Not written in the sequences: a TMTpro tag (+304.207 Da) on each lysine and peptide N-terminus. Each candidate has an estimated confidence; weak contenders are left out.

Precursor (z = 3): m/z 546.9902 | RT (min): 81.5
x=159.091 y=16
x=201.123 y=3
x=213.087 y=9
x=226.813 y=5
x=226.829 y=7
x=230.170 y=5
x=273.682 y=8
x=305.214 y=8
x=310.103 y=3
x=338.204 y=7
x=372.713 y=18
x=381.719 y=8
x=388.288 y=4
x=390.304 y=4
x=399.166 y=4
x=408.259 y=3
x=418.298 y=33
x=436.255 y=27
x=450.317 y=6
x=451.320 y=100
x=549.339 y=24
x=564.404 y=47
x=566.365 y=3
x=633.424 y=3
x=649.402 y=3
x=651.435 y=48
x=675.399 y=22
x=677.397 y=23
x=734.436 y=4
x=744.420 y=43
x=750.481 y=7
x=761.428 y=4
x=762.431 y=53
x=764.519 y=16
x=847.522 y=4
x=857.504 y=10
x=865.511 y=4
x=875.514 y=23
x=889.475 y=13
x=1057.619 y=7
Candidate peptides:
  MIQPDWLK	0.99
Mods: only the fixed ones; Theoretical neutral mass: 1637.9460 Da; Matched intensity: 45%; Backbone bonds with an ion: 7 of 7; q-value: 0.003; Neutral mass: 1637.949 Da; Stretches of unproven order: none
Explained peaks: 159.091 = imm W | 213.087 = int PD | 305.214 = whole tag | 399.166 = int PDW | 408.259 = a(1) | 436.255 = b(1) | 451.320 = y(1) | 549.339 = b(2) | 564.404 = y(2) | 649.402 = a(3) | 677.397 = b(3) | 750.481 = y(3) | 865.511 = y(4) | 889.475 = b(5)
Further peaks fit a co-eluting peptide: IQESILSLK (3+, m/z 547.01): 651.435 = y(3) | 675.399 = b(3) | 762.431 = b(4) | 764.519 = y(4) | 875.514 = b(5)

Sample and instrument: The proteins underwent trypsin digestion. The instrument in this experiment was Orbitrap Fusion Lumos.